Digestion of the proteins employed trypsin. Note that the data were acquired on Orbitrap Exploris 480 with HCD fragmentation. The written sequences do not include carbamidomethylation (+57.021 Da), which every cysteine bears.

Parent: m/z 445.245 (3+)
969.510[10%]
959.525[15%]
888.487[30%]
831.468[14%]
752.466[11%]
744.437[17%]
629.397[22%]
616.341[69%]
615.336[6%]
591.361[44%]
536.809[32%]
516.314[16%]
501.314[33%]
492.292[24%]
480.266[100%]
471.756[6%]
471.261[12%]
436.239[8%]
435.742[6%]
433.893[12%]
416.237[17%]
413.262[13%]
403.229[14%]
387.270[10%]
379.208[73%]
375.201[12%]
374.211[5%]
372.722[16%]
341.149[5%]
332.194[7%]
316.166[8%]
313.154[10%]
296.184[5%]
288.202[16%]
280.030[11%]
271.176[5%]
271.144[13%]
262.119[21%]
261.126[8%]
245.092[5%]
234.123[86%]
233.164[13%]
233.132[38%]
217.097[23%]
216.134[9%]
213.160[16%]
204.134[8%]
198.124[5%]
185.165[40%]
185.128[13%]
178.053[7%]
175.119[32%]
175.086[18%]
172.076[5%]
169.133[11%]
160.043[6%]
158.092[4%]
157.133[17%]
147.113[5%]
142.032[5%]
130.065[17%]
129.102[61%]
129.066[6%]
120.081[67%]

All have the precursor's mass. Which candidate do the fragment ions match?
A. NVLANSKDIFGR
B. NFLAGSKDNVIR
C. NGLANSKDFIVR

Candidate B, NFLAGSKDNVIR. Matching b and y ions: 3 for A, 15 for B and 2 for C.

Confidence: near certain, 99%
Assignments: 120.081: imm F, 129.066: int AG, 157.133: int LA-CO, 158.092: y1-NH3, 175.119: y1, 185.128: int LA, 185.165: int VI-CO, 198.124: int SK-H2O, 213.160: int VI, 216.134: int SK, 234.123: a2, 245.092: b2-NH3, 262.119: b2, 271.176: y2-NH3, 288.202: y2, 332.194: int FLA, 372.722: y6++, 375.201: b3, 387.270: y3, 416.237: y7++, 435.742: y8-H2O++, 436.239: y8-NH3++, 471.261: y9-H2O++, 471.756: y9-NH3++, 480.266: y9++, 501.314: y4, 536.809: y10++, 616.341: y5, 744.437: y6, 831.468: y7, 888.487: y8, 959.525: y9